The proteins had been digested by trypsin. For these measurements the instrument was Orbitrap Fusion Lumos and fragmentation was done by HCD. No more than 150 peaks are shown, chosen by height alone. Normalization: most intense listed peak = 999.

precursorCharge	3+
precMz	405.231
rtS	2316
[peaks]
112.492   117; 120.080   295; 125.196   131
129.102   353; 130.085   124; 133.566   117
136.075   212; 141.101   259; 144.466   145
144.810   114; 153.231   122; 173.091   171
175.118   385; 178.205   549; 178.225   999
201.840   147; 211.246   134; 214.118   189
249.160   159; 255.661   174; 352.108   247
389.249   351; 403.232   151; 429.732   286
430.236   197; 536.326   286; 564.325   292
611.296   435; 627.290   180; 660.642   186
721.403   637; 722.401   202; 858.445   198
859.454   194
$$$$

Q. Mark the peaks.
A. y1 (175.118), y3 (389.249), y4 (536.326), y6 (721.403), y7 (858.445), y7++ (429.732), F immonium (120.080), y7++ isotope (430.236), y6 isotope (722.401), y7 isotope (859.454)

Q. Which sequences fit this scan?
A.
- LK[GG]HGQFTLR [99%]